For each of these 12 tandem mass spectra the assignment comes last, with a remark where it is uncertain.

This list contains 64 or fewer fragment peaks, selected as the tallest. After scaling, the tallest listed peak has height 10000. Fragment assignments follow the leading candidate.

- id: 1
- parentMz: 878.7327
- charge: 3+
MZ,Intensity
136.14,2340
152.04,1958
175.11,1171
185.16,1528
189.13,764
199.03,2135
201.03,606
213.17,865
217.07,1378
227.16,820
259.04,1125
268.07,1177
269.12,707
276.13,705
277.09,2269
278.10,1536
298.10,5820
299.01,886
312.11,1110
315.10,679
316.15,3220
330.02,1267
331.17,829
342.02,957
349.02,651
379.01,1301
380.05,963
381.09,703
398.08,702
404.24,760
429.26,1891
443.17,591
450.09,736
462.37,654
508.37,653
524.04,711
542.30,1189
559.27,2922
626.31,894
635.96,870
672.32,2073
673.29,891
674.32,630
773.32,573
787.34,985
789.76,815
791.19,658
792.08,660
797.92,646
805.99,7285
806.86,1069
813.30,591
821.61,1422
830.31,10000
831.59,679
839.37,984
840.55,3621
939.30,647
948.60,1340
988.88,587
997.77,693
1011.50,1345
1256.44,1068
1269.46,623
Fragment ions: 175.11: y1 | 276.13: y2 | 559.27: y5 | 672.32: y6 | 787.34: y7 | 1011.50: y9 | 1269.46: y11 | 217.07: b2 | 316.15: b3 | 429.26: b4 | 542.30: b5 | 259.04: y2-NH3 | 792.08: y14-H3PO4²⁺ | 948.60: y17-H3PO4²⁺ | 199.03: b2-H2O | 298.10: b3-H2O | 839.37: b8-H2O | 189.13: a2 | 673.29: y6 M+1
Plausible peptides: {"DTVIIVSEPS[Phospho]EDEESHDLPSVTR": 0.55, "DTVIIVS[Phospho]EPSEDEESHDLPSVTR": 0.30, "DTVIIVSEPSEDEES[Phospho]HDLPSVTR": 0.15}
Protein's organism: Mus musculus

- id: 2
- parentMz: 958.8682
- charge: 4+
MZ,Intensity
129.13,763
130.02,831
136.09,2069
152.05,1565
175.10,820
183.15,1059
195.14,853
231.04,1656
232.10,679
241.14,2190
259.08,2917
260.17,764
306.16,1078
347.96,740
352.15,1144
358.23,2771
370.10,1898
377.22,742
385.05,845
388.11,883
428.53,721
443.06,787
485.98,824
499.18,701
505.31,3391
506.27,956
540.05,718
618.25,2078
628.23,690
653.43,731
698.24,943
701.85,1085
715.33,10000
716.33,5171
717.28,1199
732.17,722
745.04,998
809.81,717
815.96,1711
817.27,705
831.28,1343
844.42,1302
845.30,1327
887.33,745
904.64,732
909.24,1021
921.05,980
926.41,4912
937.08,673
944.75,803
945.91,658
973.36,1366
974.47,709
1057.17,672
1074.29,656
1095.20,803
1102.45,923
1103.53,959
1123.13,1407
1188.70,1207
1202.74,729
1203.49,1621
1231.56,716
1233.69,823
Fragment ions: no ion series assigned
Plausible peptides: unidentified

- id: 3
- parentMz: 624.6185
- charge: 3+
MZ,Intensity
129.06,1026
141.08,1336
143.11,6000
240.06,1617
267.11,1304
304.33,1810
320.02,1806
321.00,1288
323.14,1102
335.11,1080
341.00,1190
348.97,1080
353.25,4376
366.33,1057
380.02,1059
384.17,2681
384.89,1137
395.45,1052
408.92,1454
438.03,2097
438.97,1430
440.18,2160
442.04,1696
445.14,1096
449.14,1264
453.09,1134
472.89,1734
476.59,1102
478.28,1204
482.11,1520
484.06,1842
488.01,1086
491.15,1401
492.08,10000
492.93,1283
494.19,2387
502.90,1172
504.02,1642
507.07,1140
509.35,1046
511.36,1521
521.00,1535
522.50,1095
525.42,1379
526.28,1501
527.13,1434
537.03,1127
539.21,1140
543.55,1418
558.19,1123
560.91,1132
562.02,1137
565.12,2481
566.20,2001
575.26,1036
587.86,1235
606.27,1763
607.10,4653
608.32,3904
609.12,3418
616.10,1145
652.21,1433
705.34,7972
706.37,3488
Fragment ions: no ion series assigned
Plausible peptides: none found

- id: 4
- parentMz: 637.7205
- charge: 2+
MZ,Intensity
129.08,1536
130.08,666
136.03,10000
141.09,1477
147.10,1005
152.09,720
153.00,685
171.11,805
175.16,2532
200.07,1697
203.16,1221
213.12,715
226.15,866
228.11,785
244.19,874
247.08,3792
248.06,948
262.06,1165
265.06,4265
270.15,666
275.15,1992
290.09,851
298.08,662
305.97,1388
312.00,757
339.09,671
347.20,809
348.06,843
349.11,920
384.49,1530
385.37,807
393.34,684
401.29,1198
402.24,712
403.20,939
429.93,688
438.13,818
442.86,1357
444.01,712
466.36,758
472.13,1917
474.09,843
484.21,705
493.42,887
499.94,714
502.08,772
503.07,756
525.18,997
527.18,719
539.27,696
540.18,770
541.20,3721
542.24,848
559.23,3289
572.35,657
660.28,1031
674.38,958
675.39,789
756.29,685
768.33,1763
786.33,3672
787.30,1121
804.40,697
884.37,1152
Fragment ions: 175.16: y1 | 290.09: y2 | 403.20: y3 | 472.13: y4-H3PO4 | 559.23: y5-H3PO4 | 660.28: y6-H3PO4 | 884.37: y8-H3PO4 | 442.86: y8-H3PO4²⁺ | 275.15: b2-H2O | 265.06: a2 | 136.03: immonium Y
Plausible peptides: {"EYGS[Phospho]TSS[Phospho]IDR": 0.70, "EYGS[Phospho]TS[Phospho]SIDR": 0.15, "EYGS[Phospho]T[Phospho]SSIDR": 0.05}
Protein's organism: Mus musculus

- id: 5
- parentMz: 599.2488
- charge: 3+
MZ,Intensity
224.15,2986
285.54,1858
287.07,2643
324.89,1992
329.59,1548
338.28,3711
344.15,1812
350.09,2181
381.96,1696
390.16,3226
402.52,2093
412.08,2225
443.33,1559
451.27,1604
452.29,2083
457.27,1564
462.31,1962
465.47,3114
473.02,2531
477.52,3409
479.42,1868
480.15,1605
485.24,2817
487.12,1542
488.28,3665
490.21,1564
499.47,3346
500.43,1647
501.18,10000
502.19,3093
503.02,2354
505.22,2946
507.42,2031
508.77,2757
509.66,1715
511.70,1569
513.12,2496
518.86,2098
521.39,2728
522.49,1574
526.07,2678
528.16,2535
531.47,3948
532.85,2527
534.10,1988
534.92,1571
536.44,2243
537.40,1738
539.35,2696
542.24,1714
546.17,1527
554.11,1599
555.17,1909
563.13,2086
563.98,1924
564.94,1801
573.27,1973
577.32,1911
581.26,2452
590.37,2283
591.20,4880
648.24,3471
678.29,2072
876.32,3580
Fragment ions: 390.16: y4 | 591.20: y7 | 648.24: y8 | 876.32: y12 | 287.07: b3 | 344.15: b4 | 555.17: b6 | 546.17: b12²⁺ | 573.27: y7-H2O
Plausible peptides: {"QSAGPNS[Phospho]PTGGGGGGGSGGTR": 0.75, "QS[Phospho]AGPNSPTGGGGGGGSGGTR": 0.20}
Protein's organism: Mus musculus

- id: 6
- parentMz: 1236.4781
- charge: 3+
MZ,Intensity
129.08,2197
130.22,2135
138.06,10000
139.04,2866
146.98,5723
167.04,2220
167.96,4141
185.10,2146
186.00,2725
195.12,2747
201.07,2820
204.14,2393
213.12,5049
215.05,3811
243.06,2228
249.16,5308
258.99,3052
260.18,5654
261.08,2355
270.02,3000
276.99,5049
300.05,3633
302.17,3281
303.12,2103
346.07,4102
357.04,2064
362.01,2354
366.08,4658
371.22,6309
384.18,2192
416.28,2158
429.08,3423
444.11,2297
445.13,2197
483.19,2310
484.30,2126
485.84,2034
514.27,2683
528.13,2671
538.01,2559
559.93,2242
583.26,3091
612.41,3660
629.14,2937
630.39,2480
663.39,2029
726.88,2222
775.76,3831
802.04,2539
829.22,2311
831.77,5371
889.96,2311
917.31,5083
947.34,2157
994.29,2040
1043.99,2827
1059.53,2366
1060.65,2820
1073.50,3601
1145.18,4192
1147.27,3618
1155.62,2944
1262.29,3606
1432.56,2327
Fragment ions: no ion series assigned
Plausible peptides: no confident match

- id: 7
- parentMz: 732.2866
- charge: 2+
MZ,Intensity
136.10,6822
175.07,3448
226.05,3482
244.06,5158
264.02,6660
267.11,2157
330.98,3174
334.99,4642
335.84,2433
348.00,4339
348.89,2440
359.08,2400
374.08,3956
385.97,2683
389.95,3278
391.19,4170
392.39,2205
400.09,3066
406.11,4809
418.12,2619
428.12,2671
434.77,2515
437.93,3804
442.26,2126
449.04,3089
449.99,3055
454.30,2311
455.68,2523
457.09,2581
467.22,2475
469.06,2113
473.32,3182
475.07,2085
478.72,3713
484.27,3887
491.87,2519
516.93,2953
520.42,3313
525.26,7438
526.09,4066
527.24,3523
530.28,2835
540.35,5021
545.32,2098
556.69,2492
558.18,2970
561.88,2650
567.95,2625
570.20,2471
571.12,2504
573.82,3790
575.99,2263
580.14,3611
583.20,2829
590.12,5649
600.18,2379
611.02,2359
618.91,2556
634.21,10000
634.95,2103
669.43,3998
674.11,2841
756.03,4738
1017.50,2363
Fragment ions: no ion series assigned
Plausible peptides: unknown

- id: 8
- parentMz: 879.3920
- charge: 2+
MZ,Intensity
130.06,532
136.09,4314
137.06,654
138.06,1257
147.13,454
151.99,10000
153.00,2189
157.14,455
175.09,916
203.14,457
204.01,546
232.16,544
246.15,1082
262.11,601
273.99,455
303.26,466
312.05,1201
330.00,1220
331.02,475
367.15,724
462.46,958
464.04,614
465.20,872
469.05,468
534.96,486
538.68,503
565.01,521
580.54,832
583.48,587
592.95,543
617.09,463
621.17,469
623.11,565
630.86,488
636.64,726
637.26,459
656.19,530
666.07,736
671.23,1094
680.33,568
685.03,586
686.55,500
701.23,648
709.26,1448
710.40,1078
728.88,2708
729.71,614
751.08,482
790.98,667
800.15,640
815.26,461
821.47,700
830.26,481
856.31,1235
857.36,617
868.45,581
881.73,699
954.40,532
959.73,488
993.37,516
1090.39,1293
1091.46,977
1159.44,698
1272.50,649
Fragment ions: no ion series assigned
Plausible peptides: no reliable match

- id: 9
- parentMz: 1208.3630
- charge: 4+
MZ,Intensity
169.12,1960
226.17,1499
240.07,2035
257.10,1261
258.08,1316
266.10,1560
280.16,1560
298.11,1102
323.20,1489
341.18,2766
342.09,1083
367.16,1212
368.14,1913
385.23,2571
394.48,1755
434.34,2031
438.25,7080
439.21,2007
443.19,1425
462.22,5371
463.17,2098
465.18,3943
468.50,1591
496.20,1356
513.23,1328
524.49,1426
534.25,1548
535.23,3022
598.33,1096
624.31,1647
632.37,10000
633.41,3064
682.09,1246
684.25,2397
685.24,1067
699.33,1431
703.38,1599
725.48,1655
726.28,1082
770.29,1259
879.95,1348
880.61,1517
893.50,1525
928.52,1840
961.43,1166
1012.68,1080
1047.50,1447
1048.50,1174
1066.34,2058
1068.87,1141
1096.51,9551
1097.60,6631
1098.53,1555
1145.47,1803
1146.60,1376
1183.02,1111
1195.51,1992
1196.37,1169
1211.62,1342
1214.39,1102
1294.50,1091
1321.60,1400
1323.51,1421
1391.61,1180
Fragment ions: no ion series assigned
Plausible peptides: unidentified

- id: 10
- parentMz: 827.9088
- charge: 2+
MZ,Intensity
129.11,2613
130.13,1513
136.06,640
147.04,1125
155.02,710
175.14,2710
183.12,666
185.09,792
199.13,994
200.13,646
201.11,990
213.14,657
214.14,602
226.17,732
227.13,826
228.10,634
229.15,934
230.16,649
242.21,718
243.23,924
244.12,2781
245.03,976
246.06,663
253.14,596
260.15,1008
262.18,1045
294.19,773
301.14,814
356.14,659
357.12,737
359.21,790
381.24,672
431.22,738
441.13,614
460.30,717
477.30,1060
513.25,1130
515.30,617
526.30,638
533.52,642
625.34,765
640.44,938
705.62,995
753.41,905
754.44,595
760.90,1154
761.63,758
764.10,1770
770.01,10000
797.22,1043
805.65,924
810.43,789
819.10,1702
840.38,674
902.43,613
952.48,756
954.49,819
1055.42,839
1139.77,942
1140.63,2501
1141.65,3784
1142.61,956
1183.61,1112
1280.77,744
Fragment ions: 175.14: y1 | 262.18: y2 | 359.21: y3 | 526.30: y9²⁺ | 244.12: y2-H2O | 625.34: y6-NH3 | 840.38: y8-H3PO4 | 477.30: y9-H3PO4²⁺ | 1280.77: y12-H3PO4 | 819.10: precursor-H2O²⁺ | 136.06: immonium Y
Plausible peptides: {"LYTLILT[Phospho]DPDAPSR": 0.45, "LY[Phospho]TLILTDPDAPSR": 0.35, "LYT[Phospho]LILTDPDAPSR": 0.15}
Protein's organism: Mus musculus

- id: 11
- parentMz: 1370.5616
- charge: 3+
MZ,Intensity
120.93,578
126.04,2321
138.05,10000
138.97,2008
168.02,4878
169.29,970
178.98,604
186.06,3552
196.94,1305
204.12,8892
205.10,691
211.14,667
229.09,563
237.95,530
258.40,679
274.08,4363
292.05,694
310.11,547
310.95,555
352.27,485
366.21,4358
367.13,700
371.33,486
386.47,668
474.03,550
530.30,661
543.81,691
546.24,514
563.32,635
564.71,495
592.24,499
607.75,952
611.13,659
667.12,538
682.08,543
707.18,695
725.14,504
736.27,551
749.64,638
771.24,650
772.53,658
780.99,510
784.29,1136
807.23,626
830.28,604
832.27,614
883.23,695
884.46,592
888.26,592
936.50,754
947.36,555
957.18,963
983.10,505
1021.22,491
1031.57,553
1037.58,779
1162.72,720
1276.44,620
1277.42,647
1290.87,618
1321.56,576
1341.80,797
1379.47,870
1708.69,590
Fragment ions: no ion series assigned
Plausible peptides: unknown

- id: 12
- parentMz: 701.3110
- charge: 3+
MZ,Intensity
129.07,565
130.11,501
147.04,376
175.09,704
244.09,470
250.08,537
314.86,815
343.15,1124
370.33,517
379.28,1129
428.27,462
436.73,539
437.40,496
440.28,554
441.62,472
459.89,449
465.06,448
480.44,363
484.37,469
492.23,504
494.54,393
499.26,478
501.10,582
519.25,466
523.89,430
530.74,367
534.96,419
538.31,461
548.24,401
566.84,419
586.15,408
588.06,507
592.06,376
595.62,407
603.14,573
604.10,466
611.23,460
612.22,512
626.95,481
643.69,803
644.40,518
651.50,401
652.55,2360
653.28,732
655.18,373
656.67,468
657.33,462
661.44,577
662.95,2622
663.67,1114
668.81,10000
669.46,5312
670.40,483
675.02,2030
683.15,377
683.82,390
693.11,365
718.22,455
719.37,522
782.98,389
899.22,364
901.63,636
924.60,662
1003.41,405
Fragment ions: 175.09: y1 | 343.15: y3 | 499.26: y4 | 314.86: y5²⁺ | 379.28: y6²⁺ | 440.28: b4 | 718.22: b6 | 782.98: y13-H3PO4²⁺ | 1003.41: b9-H3PO4 | 566.84: b10-H3PO4²⁺ | 129.07: a1 | 668.81: precursor-H3PO4³⁺
Plausible peptides: {"RGLLYDS[Phospho]SEEDEERPAR": 0.55, "RGLLYDSS[Phospho]EEDEERPAR": 0.45}
Protein's organism: Mus musculus

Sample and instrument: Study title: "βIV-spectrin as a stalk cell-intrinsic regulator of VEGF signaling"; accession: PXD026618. The sample material stems from Mus musculus. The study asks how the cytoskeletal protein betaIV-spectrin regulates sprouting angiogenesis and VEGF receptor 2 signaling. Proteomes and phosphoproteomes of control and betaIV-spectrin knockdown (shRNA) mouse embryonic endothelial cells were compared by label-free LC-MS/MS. Acquisition was done on Orbitrap Fusion Lumos. Fragment m/z values are accurate only to about 0.5.